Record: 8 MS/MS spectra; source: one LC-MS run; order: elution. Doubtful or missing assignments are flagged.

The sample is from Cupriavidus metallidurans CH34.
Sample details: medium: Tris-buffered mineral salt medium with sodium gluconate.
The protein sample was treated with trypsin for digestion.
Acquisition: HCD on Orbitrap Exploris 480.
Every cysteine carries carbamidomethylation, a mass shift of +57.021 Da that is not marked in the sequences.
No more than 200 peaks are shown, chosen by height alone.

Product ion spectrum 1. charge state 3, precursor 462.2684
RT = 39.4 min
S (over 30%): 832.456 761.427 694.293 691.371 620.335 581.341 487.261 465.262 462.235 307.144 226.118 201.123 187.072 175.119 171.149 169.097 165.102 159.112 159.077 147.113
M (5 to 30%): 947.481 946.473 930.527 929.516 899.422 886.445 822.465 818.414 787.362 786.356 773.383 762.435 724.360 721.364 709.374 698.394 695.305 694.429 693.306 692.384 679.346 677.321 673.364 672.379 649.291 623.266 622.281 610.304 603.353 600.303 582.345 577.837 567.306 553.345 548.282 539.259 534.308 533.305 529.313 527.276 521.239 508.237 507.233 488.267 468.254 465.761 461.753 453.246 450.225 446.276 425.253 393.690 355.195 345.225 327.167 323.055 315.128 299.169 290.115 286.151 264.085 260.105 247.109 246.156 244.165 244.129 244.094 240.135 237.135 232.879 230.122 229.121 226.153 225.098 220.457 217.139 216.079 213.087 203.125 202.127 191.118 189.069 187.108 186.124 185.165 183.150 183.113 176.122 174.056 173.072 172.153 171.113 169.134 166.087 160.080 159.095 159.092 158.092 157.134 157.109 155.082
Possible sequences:
1. KPGAGGLIASSTVAR (near certain)
Explained intensity: 23%
Source protein: Extra-cytoplasmic Solute Receptor (bug, Q1LJB2)
Termini: one end was not made by the enzyme
Explained peaks:
- 175.119: y1
- 246.156: y2
- 345.225: y3
- 446.276: y4
- 533.305: y5
- 620.335: y6
- 691.371: y7
- 226.153: b2
- 468.254: b6
- 581.341: b7
- 694.429: b8
- 157.109: y1-H2O
- 158.092: y1-NH3
- 673.364: y7-H2O
- 169.097: b4-NH3++
- 226.118: b6-NH3++
- 553.345: a7
- 299.169: internal-AGGL
- 453.246: internal-PGAGGL
- 176.122: y1 13C
- 534.308: y5 13C
- 582.345: b7 13C

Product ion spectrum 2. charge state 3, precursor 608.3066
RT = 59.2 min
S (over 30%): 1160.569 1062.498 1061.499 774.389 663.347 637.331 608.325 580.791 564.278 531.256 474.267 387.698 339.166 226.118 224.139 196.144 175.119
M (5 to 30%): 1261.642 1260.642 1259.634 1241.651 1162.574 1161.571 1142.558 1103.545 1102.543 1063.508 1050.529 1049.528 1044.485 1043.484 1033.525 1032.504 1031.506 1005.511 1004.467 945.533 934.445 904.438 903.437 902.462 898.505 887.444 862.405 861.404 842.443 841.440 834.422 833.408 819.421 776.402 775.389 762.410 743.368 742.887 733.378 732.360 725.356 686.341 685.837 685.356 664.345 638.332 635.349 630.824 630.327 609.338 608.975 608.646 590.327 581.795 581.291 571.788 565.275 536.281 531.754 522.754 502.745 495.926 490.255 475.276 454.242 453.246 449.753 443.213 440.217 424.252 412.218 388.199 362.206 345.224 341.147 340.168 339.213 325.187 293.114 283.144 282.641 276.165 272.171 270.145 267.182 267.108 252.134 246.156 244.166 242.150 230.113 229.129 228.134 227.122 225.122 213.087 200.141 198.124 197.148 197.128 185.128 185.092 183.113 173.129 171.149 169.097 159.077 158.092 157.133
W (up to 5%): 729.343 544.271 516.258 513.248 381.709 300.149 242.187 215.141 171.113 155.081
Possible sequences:
1. QLD(-18.01)PQVVGTEHYEVAR (very likely)
Explained intensity: 64%
Source protein: ATP synthase subunit beta (atpD, Q1LHL0)
Explained peaks:
- 175.119: y1
- 246.156: y2
- 345.224: y3
- 474.267: y4
- 637.331: y5
- 774.389: y6
- 387.698: y6++
- 903.437: y7
- 1004.467: y8
- 502.745: y8++
- 1061.499: y9
- 531.256: y9++
- 1160.569: y10
- 580.791: y10++
- 1259.634: y11
- 630.327: y11++
- 742.887: y13++
- 242.150: b2
- 339.166: b3
- 564.278: b5
- 663.347: b6
- 762.410: b7
- 1049.528: b10
- 158.092: y1-NH3
- 229.129: y2-NH3
- 443.213: y7-H2O++
- 1043.484: y9-H2O
- 1044.485: y9-NH3
- 1142.558: y10-H2O
- 571.788: y10-H2O++
- 685.356: y12-H2O++
- 685.837: y12-NH3++
- 224.139: b2-H2O
- 225.122: b2-NH3
- 902.462: b9-H2O
- 1031.506: b10-H2O
- 536.281: a5
- 635.349: a6
- 159.077: internal-GT
- 171.113: internal-VA
- 198.124: internal-PQ-CO
- 200.141: internal-QV-CO
- 226.118: internal-PQ
- 228.134: internal-QV
- 267.108: internal-EH
- 293.114: internal-YE
- 325.187: internal-PQV
- 227.122: internal-PQ 13C
- 340.168: b3 13C
- 388.199: y6++ 13C
- 531.754: y9++ 13C
- 581.291: y10++ 13C
- 581.795: y10++ 13C2
- 630.824: y11++ 13C
- 638.332: y5 13C
- 664.345: b6 13C
- 686.341: y12-NH3++ 13C
- 775.389: y6 13C
- 904.438: y7 13C
- 1032.504: b10-H2O 13C
- 1050.529: b10 13C
- 1062.498: y9 13C
- 1063.508: y9 13C2
- 1161.571: y10 13C
- 1162.574: y10 13C2
- 1260.642: y11 13C
- 1261.642: y11 13C2

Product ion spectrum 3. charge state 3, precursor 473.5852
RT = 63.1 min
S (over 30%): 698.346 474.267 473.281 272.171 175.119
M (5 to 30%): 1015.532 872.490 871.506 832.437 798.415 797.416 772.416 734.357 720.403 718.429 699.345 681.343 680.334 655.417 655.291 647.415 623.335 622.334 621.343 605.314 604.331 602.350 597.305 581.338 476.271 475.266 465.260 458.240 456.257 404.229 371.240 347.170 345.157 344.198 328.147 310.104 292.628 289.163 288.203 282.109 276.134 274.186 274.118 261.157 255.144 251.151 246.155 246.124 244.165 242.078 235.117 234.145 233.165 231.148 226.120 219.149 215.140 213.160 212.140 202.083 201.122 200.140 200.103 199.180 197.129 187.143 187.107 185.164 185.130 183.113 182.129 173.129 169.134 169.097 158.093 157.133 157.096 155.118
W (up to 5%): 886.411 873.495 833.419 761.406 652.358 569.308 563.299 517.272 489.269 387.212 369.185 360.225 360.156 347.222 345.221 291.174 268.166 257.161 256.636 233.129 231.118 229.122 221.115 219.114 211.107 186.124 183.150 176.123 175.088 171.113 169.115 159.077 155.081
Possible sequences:
1. KFQAFVES(-18.01)EVPR (toss-up)
2. KFQAFVESE(-18.01)VPR (long shot)
3. KFQAFVE(-18.01)SEVPR (long shot)
Source protein: Extra-cytoplasmic solute receptor (bug, Q1LDG7)
Explained peaks (best match):
- 175.119: y1
- 272.171: y2
- 371.240: y3
- 186.124: y3++
- 569.308: y5
- 698.346: y6
- 797.416: y7
- 404.229: b3
- 622.334: b5
- 158.093: y1-NH3
- 255.144: y2-NH3
- 680.334: y6-H2O
- 458.240: b4-NH3
- 605.314: b5-NH3
- 832.437: b7-H2O
- 833.419: b7-NH3
- 347.170: internal-FQA
- 176.123: y1 13C
- 623.335: b5 13C
- 681.343: y6-H2O 13C
- 699.345: y6 13C
- 798.415: y7 13C

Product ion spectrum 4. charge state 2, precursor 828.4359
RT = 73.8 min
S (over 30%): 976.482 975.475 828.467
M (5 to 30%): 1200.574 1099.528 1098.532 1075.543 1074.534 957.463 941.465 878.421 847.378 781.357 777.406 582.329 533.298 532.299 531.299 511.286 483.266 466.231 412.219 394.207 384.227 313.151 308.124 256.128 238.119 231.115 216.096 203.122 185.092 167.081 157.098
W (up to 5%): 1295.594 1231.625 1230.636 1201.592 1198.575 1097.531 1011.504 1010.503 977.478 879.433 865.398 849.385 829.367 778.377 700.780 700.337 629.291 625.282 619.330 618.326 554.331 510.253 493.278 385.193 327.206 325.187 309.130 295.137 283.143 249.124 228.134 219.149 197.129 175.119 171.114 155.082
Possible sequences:
1. AVPSAGVVPPGVDYAEK (very likely)
Explained intensity: 52%
Source protein: Glutathione-binding protein GsiB (dppA1b, Q1LNI5)
Termini: one end was not made by the enzyme
Explained peaks:
- 510.253: y4
- 625.282: y5
- 781.357: y7
- 878.421: y8
- 975.475: y9
- 1074.534: y10
- 1230.636: y12
- 171.114: b2
- 582.329: b7
- 957.463: y9-H2O
- 554.331: a7
- 216.096: internal-SAG
- 228.134: internal-AGV
- 238.119: internal-PSA-H2O
- 256.128: internal-PSA
- 313.151: internal-PSAG
- 412.219: internal-PSAGV
- 466.231: internal-PPGVD
- 511.286: internal-PSAGVV
- 629.291: internal-PPGVDY
- 976.482: y9 13C
- 977.478: y9 13C2
- 1075.543: y10 13C

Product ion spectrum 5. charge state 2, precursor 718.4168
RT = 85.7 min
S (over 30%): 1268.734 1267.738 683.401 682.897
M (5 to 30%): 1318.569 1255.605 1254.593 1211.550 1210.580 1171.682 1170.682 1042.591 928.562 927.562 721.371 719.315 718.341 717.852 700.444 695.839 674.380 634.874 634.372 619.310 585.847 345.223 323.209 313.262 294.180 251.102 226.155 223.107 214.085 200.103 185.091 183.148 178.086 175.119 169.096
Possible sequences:
1. APPKDNLILEGIR (near certain)
Explained intensity: 69%
Source protein: D-amino-acid transaminase, aminotransferase class IV ( D-alanine transaminase) (dat, Q1LL48)
Termini: one end was not made by the enzyme
Explained peaks:
- 175.119: y1
- 345.223: y3
- 927.562: y8
- 1042.591: y9
- 1170.682: y10
- 585.847: y10++
- 1267.738: y11
- 634.372: y11++
- 682.897: y12++
- 169.096: b2
- 674.380: y12-NH3++
- 226.155: internal-PK
- 323.209: internal-PPK
- 634.874: y11++ 13C
- 683.401: y12++ 13C
- 928.562: y8 13C
- 1171.682: y10 13C
- 1268.734: y11 13C

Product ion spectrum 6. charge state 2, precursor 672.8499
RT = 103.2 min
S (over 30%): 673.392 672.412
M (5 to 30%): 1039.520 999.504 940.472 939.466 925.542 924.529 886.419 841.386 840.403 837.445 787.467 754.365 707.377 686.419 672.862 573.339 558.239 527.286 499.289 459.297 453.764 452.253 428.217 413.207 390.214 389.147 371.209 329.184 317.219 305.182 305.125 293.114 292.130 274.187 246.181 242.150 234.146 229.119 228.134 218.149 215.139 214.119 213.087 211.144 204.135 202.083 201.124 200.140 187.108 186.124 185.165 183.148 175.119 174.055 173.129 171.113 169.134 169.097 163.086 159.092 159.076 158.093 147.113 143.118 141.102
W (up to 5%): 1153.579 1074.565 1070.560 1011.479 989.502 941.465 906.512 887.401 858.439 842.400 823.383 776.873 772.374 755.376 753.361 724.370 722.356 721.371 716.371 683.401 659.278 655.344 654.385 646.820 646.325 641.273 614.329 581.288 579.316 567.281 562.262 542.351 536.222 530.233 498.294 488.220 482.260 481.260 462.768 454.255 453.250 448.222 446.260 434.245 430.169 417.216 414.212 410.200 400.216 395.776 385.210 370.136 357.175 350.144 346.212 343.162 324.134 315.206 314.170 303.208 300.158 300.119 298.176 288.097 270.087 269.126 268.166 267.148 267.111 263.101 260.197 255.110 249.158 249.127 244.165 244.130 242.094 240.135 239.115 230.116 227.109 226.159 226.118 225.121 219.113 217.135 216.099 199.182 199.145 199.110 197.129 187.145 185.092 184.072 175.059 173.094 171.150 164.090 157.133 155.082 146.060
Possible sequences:
1. GAYEHTINLQAK (near certain)
Explained intensity: 18%
Source protein: ABC-type transporter, periplasmic component (Rmet_2122, Q1LLH5)
Termini: one end was not made by the enzyme
Explained peaks:
- 147.113: y1
- 218.149: y2
- 346.212: y3
- 459.297: y4
- 573.339: y5
- 686.419: y6
- 787.467: y7
- 924.529: y8
- 462.768: y8++
- 527.286: y9++
- 292.130: b3
- 558.239: b5
- 659.278: b6
- 772.374: b7
- 886.419: b8
- 999.504: b9
- 200.140: y2-H2O
- 201.124: y2-NH3
- 329.184: y3-NH3
- 906.512: y8-H2O
- 453.764: y8-H2O++
- 454.255: y8-NH3++
- 641.273: b6-H2O
- 754.365: b7-H2O
- 755.376: b7-H2O 13C

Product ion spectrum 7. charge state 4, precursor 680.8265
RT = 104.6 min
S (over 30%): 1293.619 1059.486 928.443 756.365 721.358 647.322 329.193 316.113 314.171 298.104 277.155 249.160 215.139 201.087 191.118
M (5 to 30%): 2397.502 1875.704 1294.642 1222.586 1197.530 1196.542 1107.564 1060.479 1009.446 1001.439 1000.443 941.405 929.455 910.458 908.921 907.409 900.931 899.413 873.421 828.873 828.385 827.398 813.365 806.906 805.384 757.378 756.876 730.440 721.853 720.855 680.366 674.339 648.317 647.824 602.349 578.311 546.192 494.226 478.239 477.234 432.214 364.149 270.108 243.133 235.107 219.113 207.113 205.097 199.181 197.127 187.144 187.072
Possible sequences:
1. IYAELIGFGMSGDAVHMTAPNTDGPR (toss-up)
Explained peaks:
- 329.193: y3
- 756.365: y7
- 827.398: y8
- 928.443: y9
- 1059.486: y10
- 1196.542: y11
- 648.317: y12++
- 813.365: y16++
- 907.409: y18++
- 1009.446: y20++
- 1222.586: y24++
- 277.155: b2
- 477.234: b4
- 1000.443: y20-H2O++
- 249.160: a2
- 270.108: internal-DGP
- 314.171: internal-AEL
- 364.149: internal-YAE
- 478.239: b4 13C

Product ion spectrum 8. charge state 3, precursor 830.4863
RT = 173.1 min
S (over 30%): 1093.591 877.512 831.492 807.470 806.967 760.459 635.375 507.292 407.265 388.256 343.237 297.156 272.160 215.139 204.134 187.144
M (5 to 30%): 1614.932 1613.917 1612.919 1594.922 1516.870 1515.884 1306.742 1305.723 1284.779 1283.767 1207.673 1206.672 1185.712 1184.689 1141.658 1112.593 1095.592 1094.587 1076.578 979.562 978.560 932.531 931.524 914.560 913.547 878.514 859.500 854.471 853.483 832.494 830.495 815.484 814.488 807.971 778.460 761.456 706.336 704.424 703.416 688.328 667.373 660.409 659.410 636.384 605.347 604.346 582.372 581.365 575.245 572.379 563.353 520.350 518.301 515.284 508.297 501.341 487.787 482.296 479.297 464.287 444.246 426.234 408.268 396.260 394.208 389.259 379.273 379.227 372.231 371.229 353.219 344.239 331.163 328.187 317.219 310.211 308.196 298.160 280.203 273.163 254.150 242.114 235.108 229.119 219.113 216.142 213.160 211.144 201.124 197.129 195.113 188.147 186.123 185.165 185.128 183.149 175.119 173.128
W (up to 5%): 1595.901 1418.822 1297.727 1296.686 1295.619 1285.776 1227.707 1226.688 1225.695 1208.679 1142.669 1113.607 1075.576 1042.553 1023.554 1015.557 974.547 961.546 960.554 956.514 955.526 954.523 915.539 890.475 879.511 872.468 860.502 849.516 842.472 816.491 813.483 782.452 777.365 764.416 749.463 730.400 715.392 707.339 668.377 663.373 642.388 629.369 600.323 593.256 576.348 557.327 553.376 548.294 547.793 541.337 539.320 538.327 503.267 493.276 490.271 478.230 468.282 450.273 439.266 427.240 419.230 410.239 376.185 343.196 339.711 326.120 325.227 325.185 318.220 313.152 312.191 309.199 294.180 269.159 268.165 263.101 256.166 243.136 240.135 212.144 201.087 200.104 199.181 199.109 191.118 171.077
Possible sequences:
1. TIGVPLPAQPPLVLDFATSAIALGK (near certain)
Explained intensity: 72%
Source protein: Hydroxyacid dehydrogenase (ybiC, Q1LMV9)
Termini: one end was not made by the enzyme
Explained peaks:
- 204.134: y2
- 317.219: y3
- 388.256: y4
- 501.341: y5
- 572.379: y6
- 659.410: y7
- 760.459: y8
- 978.560: y10
- 1093.591: y11
- 1206.672: y12
- 1418.822: y14
- 1515.884: y15
- 1612.919: y16
- 806.967: y16++
- 215.139: b2
- 272.160: b3
- 371.229: b4
- 468.282: b5
- 581.365: b6
- 749.463: b8
- 877.512: b9
- 1283.767: b13
- 186.123: y2-H2O
- 642.388: y7-NH3
- 813.483: y9-H2O
- 960.554: y10-H2O
- 1075.576: y11-H2O
- 1594.922: y16-H2O
- 1595.901: y16-NH3
- 197.129: b2-H2O
- 254.150: b3-H2O
- 353.219: b4-H2O
- 450.273: b5-H2O
- 563.353: b6-H2O
- 859.500: b9-H2O
- 187.144: a2
- 343.237: a4
- 849.516: a9
- 183.149: internal-PL-CO
- 185.128: internal-AI
- 185.165: internal-LV-CO
- 191.118: internal-FA-CO
- 195.113: internal-PP
- 200.104: internal-AQ
- 201.124: internal-LD-CO
- 211.144: internal-PL
- 213.160: internal-LV
- 219.113: internal-FA
- 229.119: internal-LD
- 235.108: internal-DF-CO
- 256.166: internal-AIA
- 263.101: internal-DF
- 297.156: internal-PAQ
- 308.196: internal-PLP
- 310.211: internal-VPL
- 328.187: internal-VLD
- 331.163: internal-ATSA
- 343.196: internal-SAIA
- 376.185: internal-LDF
- 394.208: internal-PAQP
- 407.265: internal-VPLP
- 410.239: internal-LPAQ
- 507.292: internal-PLPAQ
- 520.350: internal-PPLVL
- 538.327: internal-PLVLD
- 604.346: internal-PLPAQP
- 635.375: internal-PPLVLD
- 188.147: a2 13C
- 216.142: b2 13C
- 273.163: b3 13C
- 298.160: internal-PAQ 13C
- 309.199: internal-PLP 13C
- 318.220: y3 13C
- 344.239: a4 13C
- 372.231: b4 13C
- 389.259: y4 13C
- 408.268: internal-VPLP 13C
- 508.297: internal-PLPAQ 13C
- 582.372: b6 13C
- 605.347: internal-PLPAQP 13C
- 636.384: internal-PPLVLD 13C
- 660.409: y7 13C
- 761.456: y8 13C
- 807.470: y16++ 13C
- 807.971: y16++ 13C2
- 860.502: b9-H2O 13C
- 878.514: b9 13C
- 879.511: b9 13C2
- 979.562: y10 13C
- 1076.578: y11-H2O 13C
- 1094.587: y11 13C
- 1095.592: y11 13C2
- 1207.673: y12 13C
- 1208.679: y12 13C2
- 1284.779: b13 13C
- 1285.776: b13 13C2
- 1613.917: y16 13C
- 1614.932: y16 13C2